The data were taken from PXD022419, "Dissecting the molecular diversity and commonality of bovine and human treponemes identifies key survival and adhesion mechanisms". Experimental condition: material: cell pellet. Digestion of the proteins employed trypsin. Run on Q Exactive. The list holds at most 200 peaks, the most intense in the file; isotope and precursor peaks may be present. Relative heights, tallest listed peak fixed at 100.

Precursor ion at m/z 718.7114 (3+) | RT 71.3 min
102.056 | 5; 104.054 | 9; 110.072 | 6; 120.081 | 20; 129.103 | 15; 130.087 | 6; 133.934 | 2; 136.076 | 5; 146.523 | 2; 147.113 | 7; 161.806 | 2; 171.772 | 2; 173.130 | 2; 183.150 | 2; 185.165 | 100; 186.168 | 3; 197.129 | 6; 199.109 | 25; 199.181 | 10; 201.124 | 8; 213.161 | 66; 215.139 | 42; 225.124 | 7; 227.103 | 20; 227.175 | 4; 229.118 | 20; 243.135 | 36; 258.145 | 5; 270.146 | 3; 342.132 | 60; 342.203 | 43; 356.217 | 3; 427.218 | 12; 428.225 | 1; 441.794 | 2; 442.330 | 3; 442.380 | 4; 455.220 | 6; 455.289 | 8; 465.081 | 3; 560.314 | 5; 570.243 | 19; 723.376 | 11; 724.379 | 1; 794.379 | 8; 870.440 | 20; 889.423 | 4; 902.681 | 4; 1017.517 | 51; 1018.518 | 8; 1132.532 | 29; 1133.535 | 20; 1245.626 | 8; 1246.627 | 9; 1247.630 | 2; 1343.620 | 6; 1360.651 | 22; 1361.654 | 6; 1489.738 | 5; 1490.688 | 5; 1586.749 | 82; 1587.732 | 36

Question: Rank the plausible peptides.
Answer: LVELIPEDIDFFYREQK (0.99)

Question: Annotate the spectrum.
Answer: 147.113 y1+, 560.314 y4+, 723.376 y5+, 870.440 y6+, 1017.517 y7+, 1132.532 y8+, 1245.626 y9+, 1360.651 y10+, 1586.749 y12+, 213.161 b2+, 342.203 b3+, 455.289 b4+, 129.103 y1-H2O+, 130.087 y1-NH3+, 258.145 y2-NH3+, 427.218 y6-NH3++, 1343.620 y10-NH3+, 185.165 a2+, 199.109 PE-CO internal, 199.181 LI-CO internal, 201.124 VE-CO internal, 215.139 EL-CO internal, 225.124 EL-H2O internal, 227.103 PE internal, 227.175 LI internal, 229.118 VE internal, 243.135 EL internal, 342.132 PED internal, 356.217 ELI internal, 570.243 PEDID internal, 102.056 immonium E, 120.081 immonium F, 136.076 immonium Y, 186.168 a2+ isotope, 724.379 y5+ isotope, 1018.518 y7+ isotope, 1133.535 y8+ isotope, 1246.627 y9+ isotope, 1247.630 y9+ 2nd isotope, 1361.654 y10+ isotope

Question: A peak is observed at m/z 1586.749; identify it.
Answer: m/z 1586.749 represents y12+, namely the last 12 residues (PEDIDFFYREQK), charge 1+.